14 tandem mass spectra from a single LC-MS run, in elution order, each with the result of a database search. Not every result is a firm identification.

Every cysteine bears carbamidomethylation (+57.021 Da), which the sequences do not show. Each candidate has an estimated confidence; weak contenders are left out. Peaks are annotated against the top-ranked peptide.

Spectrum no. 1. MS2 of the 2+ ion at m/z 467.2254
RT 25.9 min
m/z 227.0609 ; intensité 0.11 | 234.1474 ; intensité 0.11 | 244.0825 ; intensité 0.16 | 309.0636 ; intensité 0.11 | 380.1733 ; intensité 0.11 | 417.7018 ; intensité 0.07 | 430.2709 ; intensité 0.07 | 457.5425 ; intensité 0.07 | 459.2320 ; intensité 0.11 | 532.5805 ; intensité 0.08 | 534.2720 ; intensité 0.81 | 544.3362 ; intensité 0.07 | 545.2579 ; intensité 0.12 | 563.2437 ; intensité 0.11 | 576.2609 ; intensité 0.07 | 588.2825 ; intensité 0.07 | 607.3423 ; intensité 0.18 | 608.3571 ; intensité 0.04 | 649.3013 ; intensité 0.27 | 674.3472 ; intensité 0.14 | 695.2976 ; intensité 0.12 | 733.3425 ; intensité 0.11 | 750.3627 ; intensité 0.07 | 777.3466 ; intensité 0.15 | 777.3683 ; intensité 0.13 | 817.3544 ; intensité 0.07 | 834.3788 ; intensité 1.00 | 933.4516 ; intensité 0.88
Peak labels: [(234.1474, "y2+"), (430.2709, "y4+"), (674.3472, "y6+"), (817.3544, "y7-NH3+"), (834.3788, "y7+")]
Interpretation: VCEDPVSK
Probability: 65%
Close rivals: none in contention

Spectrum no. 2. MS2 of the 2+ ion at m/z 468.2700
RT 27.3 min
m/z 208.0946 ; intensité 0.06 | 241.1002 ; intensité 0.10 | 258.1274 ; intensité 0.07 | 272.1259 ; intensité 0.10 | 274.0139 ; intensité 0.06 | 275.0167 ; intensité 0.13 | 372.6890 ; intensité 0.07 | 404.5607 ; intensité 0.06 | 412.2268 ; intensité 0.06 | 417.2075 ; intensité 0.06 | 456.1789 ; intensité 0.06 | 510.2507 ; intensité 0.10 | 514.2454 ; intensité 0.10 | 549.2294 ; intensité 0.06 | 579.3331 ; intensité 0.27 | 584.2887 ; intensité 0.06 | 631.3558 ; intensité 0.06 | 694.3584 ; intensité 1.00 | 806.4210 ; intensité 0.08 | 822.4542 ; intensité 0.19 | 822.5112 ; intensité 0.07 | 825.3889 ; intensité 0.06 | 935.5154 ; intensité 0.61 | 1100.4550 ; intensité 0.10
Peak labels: [(579.3331, "y5+"), (694.3584, "y6+"), (822.4542, "y7+")]
Interpretation: LKDGIYAR
Probability: 80%
Close rivals: none in contention

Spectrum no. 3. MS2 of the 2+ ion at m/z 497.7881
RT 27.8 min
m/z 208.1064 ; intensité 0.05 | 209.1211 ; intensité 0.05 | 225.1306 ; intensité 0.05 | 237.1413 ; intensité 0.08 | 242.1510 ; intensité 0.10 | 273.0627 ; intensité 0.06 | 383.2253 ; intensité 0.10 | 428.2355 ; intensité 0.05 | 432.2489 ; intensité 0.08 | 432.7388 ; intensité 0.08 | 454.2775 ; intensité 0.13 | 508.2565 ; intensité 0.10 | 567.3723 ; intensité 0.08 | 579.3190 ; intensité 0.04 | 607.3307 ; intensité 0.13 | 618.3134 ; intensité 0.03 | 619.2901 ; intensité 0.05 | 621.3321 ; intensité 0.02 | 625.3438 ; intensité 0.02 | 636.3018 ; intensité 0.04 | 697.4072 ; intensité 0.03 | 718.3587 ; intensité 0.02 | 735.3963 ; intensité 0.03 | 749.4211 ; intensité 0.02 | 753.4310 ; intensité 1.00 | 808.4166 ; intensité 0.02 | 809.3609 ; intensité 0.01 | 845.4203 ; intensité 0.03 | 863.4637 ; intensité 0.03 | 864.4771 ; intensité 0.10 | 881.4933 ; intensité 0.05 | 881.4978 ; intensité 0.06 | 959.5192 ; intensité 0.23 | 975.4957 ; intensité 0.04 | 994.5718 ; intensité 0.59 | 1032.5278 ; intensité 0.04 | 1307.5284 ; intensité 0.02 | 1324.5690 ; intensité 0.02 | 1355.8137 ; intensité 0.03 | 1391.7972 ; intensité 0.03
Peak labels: [(242.1510, "b2+"), (432.2489, "y8-H2O++"), (432.7388, "y8-NH3++"), (454.2775, "y4+"), (567.3723, "y5+"), (753.4310, "y7+"), (863.4637, "y8-H2O+"), (864.4771, "y8-NH3+"), (881.4933, "y8+"), (994.5718, "prec+")]
Interpretation: LQGEIAHVK
Probability: 70%
Close rivals: none in contention

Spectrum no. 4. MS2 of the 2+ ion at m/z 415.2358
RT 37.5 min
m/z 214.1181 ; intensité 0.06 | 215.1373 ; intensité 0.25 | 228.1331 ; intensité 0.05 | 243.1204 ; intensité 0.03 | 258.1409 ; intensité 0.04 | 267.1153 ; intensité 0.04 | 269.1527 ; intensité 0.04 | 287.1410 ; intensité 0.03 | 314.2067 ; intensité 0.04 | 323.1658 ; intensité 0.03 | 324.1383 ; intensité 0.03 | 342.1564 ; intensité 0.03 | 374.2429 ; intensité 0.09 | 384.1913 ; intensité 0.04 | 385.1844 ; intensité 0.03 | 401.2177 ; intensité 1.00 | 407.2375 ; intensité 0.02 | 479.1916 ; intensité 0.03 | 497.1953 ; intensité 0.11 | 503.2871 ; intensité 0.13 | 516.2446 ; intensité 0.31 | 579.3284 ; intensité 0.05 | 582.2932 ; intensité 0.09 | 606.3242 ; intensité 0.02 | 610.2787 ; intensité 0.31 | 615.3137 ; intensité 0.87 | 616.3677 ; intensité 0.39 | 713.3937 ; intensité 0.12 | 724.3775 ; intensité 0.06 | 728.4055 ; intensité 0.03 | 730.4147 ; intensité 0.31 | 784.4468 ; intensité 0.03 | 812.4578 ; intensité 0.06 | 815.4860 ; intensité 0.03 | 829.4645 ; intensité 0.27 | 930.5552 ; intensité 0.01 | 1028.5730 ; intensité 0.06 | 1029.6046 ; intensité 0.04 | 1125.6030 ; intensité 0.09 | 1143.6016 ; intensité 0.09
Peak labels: -
Interpretation: no peptide assigned

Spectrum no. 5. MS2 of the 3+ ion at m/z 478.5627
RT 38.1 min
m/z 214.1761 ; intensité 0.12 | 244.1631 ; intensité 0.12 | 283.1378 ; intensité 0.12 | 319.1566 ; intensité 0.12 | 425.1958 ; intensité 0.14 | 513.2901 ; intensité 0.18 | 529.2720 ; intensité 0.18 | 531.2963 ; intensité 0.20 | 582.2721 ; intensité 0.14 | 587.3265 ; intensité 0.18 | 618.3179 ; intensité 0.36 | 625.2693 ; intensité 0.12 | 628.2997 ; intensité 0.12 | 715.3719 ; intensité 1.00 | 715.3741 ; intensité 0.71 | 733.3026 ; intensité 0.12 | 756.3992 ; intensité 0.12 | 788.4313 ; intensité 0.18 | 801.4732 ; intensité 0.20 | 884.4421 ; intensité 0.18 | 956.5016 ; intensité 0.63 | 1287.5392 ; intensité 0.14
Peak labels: -
Interpretation: no confident match

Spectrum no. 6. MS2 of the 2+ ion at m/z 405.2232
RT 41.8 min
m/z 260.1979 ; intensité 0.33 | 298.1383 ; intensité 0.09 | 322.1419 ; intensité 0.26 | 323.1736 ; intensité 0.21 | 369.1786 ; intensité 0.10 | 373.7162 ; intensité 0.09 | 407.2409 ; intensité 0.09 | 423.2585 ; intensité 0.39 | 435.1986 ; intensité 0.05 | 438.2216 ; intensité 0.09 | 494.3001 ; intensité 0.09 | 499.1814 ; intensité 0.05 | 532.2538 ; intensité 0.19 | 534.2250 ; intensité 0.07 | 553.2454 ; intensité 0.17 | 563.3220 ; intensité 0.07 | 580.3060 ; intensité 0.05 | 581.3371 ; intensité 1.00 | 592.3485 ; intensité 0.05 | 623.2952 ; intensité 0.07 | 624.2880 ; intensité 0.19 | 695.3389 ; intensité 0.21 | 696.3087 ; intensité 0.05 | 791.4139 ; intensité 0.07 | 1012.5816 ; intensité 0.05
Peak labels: [(260.1979, "y2+"), (298.1383, "b3-H2O+"), (322.1419, "int. SAY"), (369.1786, "b4-H2O+"), (423.2585, "y3+"), (494.3001, "y4+"), (563.3220, "y5-H2O+"), (581.3371, "y5+")]
Interpretation: EVSAYIK
Probability: 90%
Close rivals: none in contention
Chemical formula: C37H60N8O12
Share of listed intensity explained: 57%
Order taken from the database: E1-V2, I6-K7

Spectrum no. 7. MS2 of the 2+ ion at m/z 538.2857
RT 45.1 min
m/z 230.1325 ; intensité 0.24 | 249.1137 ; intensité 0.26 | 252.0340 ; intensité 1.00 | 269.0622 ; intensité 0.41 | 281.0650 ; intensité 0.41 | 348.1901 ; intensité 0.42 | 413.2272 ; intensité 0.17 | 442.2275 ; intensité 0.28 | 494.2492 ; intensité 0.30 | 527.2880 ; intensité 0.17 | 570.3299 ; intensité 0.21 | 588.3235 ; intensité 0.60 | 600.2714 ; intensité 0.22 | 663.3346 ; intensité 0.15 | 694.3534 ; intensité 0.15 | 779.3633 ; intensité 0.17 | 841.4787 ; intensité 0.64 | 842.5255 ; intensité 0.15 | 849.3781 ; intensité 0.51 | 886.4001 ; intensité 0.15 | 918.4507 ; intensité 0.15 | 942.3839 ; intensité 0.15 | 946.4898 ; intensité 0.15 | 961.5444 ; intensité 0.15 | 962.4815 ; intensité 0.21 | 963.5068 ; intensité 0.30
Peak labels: -
Interpretation: not identified

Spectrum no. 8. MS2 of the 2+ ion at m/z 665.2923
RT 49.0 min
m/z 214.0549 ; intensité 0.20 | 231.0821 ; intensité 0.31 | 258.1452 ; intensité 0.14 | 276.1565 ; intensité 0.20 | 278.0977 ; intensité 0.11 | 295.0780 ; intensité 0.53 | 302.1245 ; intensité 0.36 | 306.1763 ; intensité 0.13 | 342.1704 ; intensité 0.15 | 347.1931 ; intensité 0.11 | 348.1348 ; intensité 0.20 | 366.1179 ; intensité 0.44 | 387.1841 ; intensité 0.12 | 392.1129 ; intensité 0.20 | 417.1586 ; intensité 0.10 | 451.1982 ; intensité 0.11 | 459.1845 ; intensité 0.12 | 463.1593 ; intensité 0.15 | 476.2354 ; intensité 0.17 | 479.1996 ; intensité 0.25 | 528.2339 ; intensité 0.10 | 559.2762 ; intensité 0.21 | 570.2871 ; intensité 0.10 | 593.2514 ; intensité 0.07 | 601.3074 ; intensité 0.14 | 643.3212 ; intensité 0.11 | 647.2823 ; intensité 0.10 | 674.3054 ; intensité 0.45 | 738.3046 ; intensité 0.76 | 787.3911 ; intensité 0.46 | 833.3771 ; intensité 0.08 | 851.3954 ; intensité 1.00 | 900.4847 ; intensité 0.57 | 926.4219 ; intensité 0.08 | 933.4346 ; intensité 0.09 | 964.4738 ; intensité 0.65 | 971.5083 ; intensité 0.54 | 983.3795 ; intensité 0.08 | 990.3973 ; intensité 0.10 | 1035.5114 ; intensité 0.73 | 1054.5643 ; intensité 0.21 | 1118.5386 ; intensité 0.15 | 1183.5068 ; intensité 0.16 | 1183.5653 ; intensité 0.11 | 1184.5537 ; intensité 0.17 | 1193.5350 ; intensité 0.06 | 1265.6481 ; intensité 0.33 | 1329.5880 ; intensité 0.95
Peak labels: -
Interpretation: unknown

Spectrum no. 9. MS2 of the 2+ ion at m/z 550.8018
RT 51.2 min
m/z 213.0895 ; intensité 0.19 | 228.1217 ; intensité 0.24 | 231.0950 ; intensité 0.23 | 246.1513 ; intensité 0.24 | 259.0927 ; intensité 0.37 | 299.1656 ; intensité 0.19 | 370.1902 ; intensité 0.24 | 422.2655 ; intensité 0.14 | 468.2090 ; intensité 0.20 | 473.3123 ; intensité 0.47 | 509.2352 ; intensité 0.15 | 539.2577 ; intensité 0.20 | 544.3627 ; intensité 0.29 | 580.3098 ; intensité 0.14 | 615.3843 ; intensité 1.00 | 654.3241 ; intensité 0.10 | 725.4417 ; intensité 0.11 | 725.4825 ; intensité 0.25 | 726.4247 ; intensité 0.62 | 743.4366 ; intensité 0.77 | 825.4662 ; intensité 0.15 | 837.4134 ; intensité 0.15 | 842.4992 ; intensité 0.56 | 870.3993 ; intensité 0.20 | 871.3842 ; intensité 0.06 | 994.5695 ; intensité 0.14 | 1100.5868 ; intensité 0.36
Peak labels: [(231.0950, "a2+"), (259.0927, "b2+"), (468.2090, "b4-H2O+"), (473.3123, "y4+"), (615.3843, "y6+"), (726.4247, "y7-NH3+"), (743.4366, "y7+"), (837.4134, "b8-H2O+"), (842.4992, "y8+")]
Interpretation: EEVQAANIVK
Probability: 90%
Close rivals: none in contention
Chemical formula: C47H81N13O17
Share of listed intensity explained: 56%
Protein: Tyrosine-protein kinase BAZ1B (XELAEV_18011800mg, A0A974DMJ9)
Position in protein: 785-794
Order taken from the database: N7-K10

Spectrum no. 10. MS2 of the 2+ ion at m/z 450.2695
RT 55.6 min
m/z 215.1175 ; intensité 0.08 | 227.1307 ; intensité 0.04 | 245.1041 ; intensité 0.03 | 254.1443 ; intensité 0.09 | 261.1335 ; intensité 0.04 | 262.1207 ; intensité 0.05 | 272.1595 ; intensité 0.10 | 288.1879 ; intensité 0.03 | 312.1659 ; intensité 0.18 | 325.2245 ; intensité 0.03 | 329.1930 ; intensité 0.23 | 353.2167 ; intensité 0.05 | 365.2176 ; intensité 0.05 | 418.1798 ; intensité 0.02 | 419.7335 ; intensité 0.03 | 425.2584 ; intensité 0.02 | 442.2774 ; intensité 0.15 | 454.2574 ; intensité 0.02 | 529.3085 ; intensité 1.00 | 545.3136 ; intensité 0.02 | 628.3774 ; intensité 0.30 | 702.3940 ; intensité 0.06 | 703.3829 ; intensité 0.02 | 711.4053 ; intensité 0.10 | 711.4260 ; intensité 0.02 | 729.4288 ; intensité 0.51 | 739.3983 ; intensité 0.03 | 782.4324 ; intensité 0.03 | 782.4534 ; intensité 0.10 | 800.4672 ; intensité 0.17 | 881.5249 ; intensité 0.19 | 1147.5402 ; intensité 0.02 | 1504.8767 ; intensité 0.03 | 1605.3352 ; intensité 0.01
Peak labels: -
Interpretation: unidentified

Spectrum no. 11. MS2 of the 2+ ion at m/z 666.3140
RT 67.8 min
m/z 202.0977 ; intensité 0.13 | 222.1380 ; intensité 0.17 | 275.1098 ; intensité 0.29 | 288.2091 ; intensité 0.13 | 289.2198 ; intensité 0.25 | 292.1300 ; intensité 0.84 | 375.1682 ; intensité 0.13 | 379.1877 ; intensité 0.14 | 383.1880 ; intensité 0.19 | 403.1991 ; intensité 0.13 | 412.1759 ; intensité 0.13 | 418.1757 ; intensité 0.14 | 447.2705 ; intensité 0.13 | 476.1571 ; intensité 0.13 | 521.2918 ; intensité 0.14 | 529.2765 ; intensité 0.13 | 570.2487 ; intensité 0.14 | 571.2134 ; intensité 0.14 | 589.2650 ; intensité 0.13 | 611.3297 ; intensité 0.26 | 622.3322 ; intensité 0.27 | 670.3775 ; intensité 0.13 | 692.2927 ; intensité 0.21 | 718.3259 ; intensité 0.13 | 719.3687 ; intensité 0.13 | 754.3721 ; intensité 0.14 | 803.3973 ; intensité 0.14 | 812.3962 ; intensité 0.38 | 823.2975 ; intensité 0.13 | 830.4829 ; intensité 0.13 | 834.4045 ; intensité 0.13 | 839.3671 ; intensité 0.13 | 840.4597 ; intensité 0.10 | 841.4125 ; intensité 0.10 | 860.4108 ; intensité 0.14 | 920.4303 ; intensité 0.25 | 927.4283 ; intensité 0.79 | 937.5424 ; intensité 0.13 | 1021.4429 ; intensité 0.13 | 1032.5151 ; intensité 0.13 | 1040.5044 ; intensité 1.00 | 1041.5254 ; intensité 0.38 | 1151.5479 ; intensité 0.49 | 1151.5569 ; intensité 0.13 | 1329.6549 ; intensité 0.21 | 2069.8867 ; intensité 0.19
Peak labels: -
Interpretation: none found

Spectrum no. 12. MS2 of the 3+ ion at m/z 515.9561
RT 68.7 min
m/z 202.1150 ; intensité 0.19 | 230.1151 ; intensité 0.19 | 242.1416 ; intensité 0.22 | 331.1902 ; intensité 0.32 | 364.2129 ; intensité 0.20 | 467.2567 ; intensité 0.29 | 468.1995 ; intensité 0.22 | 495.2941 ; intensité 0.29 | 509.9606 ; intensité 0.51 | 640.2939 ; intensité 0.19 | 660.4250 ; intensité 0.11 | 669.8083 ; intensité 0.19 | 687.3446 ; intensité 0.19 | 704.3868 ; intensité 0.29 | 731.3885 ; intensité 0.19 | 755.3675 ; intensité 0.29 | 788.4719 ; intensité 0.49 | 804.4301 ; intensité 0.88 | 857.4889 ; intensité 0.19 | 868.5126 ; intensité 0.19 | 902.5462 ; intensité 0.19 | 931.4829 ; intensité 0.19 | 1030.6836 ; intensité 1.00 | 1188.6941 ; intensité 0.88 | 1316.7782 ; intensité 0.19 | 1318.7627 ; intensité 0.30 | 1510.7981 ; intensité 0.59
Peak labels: -
Interpretation: not identified

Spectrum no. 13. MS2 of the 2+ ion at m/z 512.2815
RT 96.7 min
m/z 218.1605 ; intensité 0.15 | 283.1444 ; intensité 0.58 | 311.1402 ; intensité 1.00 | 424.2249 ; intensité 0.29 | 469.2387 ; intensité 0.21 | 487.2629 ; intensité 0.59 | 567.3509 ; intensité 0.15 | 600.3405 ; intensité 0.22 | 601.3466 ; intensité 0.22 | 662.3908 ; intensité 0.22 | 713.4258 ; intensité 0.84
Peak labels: [(283.1444, "a2+"), (311.1402, "b2+"), (424.2249, "b3+"), (469.2387, "y5-H2O+"), (600.3405, "y6+"), (713.4258, "y7+")]
Interpretation: FYLLGPDAK
Probability: 55%
Close rivals: none in contention

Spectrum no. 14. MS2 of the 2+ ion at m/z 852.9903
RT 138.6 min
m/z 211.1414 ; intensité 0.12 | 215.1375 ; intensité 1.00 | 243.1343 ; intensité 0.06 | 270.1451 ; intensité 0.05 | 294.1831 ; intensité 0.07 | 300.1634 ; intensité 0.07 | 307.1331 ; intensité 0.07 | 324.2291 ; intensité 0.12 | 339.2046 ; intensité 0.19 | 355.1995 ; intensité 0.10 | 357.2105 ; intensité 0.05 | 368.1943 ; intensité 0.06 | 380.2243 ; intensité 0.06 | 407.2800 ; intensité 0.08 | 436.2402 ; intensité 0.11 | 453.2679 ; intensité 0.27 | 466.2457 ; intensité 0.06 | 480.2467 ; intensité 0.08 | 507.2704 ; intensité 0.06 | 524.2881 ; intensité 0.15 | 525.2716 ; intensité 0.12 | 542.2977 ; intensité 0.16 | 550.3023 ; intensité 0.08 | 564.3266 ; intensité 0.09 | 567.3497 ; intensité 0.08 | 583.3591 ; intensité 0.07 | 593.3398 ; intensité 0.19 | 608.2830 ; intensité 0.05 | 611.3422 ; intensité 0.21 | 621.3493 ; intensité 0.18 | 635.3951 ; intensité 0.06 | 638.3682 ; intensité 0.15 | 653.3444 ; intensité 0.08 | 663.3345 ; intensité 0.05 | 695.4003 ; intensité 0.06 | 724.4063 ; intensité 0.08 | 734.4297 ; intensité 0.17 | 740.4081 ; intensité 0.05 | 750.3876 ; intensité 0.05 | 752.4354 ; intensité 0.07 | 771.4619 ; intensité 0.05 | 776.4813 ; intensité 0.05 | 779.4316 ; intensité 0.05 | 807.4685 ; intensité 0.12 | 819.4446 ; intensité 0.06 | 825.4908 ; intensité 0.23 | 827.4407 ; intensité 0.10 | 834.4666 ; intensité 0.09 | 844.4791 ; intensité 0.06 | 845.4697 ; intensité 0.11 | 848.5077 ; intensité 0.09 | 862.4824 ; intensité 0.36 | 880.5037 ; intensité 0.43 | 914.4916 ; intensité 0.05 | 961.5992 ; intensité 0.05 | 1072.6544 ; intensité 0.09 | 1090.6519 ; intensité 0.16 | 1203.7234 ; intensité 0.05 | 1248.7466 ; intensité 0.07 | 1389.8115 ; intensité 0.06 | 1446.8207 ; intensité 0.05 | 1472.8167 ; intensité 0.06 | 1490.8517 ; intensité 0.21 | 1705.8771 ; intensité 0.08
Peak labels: [(215.1375, "y2+"), (243.1343, "b2+"), (300.1634, "b3+"), (324.2291, "int. PLL"), (339.2046, "int. PLQ"), (355.1995, "y4-H2O+"), (524.2881, "b5-H2O+"), (525.2716, "b5-NH3+"), (542.2977, "b5+"), (611.3422, "int. PLLEGT"), (621.3493, "b6-H2O+"), (695.4003, "b13++"), (734.4297, "b7-H2O+"), (752.4354, "b7+"), (807.4685, "y8-H2O+"), (825.4908, "y8+"), (844.4791, "prec-NH3++"), (862.4824, "b8-H2O+"), (880.5037, "b8+"), (1090.6519, "b10+"), (1203.7234, "b11+"), (1389.8115, "b13+"), (1472.8167, "b14-H2O+"), (1490.8517, "b14+")]
Interpretation: EIGKNPLQPLLEGTPV
Probability: 90%
Close rivals: none in contention
Chemical formula: C77H129N19O24
Share of listed intensity explained: 58%
Order taken from the database: E1-I2, K4-N5, P6-L7, P9-L10, E12-G13, P15-V16

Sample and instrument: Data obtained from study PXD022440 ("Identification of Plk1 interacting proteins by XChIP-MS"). In terms of species, the sample is from Xenopus laevis. The study asks which chromatin-bound and nuclear proteins interact with Polo-like kinase 1 during unperturbed DNA replication in Xenopus egg extracts. Sperm nuclei replicated in extract for 15 or 60 minutes were cross-linked, their chromatin was sheared, and it was immunoprecipitated with anti-Plk1 or pre-immune control serum before shotgun proteomics. Recorded for this sample: material: chromatin immunoprecipitate from sperm nuclei replicated in egg extract; extract: formaldehyde cross-linked chromatin immunoprecipitation, in-gel tryptic digest. The protein sample was treated with trypsin for digestion. Instrument used: TripleTOF 4600.